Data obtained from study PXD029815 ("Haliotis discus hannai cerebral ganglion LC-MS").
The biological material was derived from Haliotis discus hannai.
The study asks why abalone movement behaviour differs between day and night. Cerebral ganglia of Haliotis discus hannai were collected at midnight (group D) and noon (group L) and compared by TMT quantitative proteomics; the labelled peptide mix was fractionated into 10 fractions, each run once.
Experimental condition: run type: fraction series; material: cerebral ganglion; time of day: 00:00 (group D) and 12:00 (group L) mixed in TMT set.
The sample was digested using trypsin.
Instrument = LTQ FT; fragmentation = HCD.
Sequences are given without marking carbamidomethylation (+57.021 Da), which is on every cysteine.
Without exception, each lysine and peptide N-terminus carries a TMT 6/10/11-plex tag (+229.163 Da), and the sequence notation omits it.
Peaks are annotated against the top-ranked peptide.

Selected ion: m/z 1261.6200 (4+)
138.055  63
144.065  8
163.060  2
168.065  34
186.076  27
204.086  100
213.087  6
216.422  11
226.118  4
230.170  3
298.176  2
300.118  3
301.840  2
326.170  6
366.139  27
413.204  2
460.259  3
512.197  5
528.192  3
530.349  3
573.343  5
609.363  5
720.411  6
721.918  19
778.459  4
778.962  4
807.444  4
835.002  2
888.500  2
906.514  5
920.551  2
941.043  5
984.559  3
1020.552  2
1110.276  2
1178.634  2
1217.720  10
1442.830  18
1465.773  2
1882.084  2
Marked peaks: none
Top candidate: unidentified